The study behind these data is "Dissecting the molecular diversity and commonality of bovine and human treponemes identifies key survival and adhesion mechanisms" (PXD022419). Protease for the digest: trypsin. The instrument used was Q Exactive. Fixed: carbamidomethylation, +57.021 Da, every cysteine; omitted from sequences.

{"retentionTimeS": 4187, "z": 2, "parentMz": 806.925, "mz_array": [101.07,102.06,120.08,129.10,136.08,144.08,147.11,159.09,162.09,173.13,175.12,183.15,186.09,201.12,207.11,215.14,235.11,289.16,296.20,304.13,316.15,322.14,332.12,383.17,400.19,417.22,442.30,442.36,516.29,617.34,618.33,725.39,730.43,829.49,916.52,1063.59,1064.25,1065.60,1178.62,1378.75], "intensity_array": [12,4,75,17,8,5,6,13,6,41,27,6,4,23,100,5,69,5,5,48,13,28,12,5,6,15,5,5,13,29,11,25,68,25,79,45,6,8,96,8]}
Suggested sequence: SFSIDFSVLTVQNR, 99%
Modified residues: none; Calculated mass: 1611.8257 Da; Intensity explained: 85%; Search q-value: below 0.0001; Source protein: Uncharacterized protein (FUT82_09005, A0A0B7GSV9); Location: 75-88; Residues whose order the peaks leave open: S1-F2
Peak annotations: [(175.12, "y1 +R"), (289.16, "y2 +N"), (417.22, "y3 +Q"), (516.29, "y4 +V"), (617.34, "y5 +T"), (730.43, "y6 +L"), (829.49, "y7 +V"), (916.52, "y8 +S"), (1063.59, "y9 +F"), (1178.62, "y10 +D"), (1378.75, "y12 +SI"), (235.11, "b2 +SF"), (322.14, "b3 +S"), (400.19, "y3-NH3"), (304.13, "b3-H2O"), (207.11, "a2"), (173.13, "internal SI-CO"), (201.12, "internal SI"), (215.14, "internal LT"), (316.15, "internal SID"), (101.07, "imm(Q)"), (120.08, "imm(F)")]